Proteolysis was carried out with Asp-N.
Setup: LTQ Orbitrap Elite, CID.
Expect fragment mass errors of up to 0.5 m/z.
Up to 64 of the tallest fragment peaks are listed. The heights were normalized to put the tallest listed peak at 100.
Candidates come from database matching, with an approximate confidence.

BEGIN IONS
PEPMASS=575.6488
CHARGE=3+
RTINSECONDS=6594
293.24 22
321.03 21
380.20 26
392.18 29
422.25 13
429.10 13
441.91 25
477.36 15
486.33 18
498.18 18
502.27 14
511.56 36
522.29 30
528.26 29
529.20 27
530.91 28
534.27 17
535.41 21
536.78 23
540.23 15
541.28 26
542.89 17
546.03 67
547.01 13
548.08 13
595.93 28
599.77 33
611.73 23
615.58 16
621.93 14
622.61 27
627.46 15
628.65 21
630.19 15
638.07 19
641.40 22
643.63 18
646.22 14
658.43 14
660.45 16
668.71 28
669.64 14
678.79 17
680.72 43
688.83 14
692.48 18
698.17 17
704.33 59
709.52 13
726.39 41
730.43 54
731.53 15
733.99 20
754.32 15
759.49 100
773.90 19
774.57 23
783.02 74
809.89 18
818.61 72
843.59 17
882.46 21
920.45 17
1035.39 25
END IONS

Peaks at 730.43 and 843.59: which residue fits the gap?
The gap is 113.16, which matches leucine or isoleucine (L/I), residue mass 113.08.

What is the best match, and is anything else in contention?
DNANILLQIDNARLAA (99%)

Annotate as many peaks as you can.
b14^2 783.02, b15^2 818.61, y7 730.43, b13^2 726.39, y11^2 599.77, b5 528.26, b8^2 441.91, b6 641.40, b8 882.46, b9^2 498.18, y9^2 486.33, y8 843.59, y10^2 542.89, b7 754.32, y7 isotope 731.53, y8^2 422.25

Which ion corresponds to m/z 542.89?
The peak at m/z 542.89 belongs to y10^2, i.e. the last 10 residues (LQIDNARLAA), charge 2+.

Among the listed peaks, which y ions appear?
y7, y8, y9, y10 and y11.

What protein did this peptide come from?
Keratin, type I cytoskeletal 17 (KRT17, Q04695, Homo sapiens), residues 151 to 166 (other genes whose proteins hold it: 1).

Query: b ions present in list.
b5, b6, b7, b8, b9, b13, b14 and b15.